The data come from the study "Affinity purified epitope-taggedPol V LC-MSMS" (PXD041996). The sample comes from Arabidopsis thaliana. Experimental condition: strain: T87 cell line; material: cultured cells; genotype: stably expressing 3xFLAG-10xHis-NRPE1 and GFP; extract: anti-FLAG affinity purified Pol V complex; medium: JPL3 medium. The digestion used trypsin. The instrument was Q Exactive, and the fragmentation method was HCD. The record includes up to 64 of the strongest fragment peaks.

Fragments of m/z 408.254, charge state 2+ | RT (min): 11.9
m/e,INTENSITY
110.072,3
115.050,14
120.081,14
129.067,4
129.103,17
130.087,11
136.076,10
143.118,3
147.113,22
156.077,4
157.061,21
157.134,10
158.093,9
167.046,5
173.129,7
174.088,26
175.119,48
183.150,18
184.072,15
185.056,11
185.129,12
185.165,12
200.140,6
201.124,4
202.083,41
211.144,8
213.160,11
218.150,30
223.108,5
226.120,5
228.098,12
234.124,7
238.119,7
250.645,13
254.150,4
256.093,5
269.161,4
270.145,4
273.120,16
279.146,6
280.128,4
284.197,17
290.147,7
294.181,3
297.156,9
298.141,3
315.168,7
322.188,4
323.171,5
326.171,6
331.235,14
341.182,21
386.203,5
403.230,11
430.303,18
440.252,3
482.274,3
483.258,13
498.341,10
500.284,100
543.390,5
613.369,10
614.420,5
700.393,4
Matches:
* SNAIVIAK (0.99)
Chemical formula: C36H66N10O11
Calculated monoisotopic mass: 814.4913 Da
Cleavages seen: 6 of 7
Assignments: 202.083 b2, 218.150 y2, 174.088 a2, 147.113 y1, 430.303 y4, 284.197 internal AIV, 129.103 y1-H2O, 273.120 b3, 184.072 b2-H2O, 331.235 y3, 185.056 b2-NH3, 130.087 y1-NH3, 200.140 y2-H2O, 256.093 b3-NH3, 614.420 y6, 386.203 b4, 543.390 y5, 201.124 y2-NH3